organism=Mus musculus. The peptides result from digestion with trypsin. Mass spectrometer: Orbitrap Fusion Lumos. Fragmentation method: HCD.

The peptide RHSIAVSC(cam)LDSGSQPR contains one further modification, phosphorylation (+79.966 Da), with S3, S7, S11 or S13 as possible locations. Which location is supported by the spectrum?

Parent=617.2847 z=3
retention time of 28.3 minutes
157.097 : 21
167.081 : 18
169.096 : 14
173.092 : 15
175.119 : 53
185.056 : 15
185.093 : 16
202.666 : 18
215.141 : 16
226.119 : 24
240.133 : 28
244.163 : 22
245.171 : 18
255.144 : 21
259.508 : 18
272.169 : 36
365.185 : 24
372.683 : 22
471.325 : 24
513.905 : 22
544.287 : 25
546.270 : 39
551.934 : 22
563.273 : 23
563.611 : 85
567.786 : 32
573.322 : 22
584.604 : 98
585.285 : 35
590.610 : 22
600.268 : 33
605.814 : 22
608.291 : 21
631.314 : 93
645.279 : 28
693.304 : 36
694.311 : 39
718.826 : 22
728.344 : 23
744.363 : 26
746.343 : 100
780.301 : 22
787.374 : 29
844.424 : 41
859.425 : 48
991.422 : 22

The peptide is RHS(ph)IAVSC(cam)LDSGSQPR, with the modification on S3. There is a fit between b6 2+ at 372.683 and b6 at 744.363 and S3, and none between b6 2+ at 372.683 and b6 at 744.363 and S7. S3 fits y6 at 631.314, y7 at 746.343 and y8 at 859.425; the alternative, S11, fails to. Localization to S3 is in line with y6 at 631.314, y7 at 746.343 and y8 at 859.425; localization to S13 is not.

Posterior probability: 98%
Fragment annotation: y1 = 175.119, y2-NH3 = 255.144, y2 = 272.169, b6 2+ = 372.683, y5 = 544.287, y6 = 631.314, b5 = 645.279, y7-H2O = 728.344, b6 = 744.363, y7 = 746.343, y8 = 859.425, b8 = 991.422